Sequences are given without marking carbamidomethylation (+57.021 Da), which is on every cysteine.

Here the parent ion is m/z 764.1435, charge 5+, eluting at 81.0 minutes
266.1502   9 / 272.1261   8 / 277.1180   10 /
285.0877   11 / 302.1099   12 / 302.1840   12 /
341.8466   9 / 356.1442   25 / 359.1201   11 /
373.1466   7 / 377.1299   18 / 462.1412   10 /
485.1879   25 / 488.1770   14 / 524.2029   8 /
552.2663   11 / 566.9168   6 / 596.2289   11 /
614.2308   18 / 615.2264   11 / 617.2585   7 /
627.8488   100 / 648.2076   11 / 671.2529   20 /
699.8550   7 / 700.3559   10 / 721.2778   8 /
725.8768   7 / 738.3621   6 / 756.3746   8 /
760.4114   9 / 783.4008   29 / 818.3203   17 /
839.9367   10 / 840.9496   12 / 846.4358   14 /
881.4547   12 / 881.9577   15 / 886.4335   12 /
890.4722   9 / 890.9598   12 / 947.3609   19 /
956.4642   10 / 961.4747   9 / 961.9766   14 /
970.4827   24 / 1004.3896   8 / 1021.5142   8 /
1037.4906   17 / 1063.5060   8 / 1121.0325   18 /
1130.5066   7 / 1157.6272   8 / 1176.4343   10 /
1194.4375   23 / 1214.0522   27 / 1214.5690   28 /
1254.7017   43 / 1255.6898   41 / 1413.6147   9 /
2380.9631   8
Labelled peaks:
783.4008,b14 2+
1214.0522,b21 2+
356.1442,int. PEE
485.1879,int. PEEE
970.4827,b17 2+
1194.4375,y11
671.2529,int. PEEEEG
377.1299,y4
1121.0325,b19 2+
614.2308,int. PEEEE
881.9577,b16-NH3 2+
961.9766,b17-NH3 2+
488.1770,int. WDAD
886.4335,b8
881.4547,b16-H2O 2+
552.2663,int. PPEID
359.1201,y4-H2O
839.9367,b15 2+
1176.4343,y11-H2O
462.1412,int. CWD
961.4747,b17-H2O 2+
890.4722,b16 2+
266.1502,b3
1063.5060,b18 2+
524.2029,y5
725.8768,b13 2+
373.1466,int. WDA
Sequences that fit: {"APPPVFYNKPPEIDITCWDADPVPEEEEGFEGGD": "90%"}
Modified residues: only the fixed ones; Molecular formula: C172H242N38O59S; Calculated mass: 3815.6825 Da; Explained intensity: 44%; Backbone bonds with an ion: 13 of 33; Source protein: Drebrin (DBN1, Q16643); Position in protein: 616-649; Organism: Homo sapiens; Residues whose order the peaks leave open: A1-P3, P4-N8, K9-I13, A20-D21, P22-V23, P24-G29, E31-D34

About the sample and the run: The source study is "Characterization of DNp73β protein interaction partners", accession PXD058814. In terms of species, the sample is from Homo sapiens. Conditions of this sample: strain: Saos-2; material: cells; extract: co-immunoprecipitate. Enzymatic digestion was performed using trypsin. Recorded with HCD fragmentation (instrument: Q Exactive HF).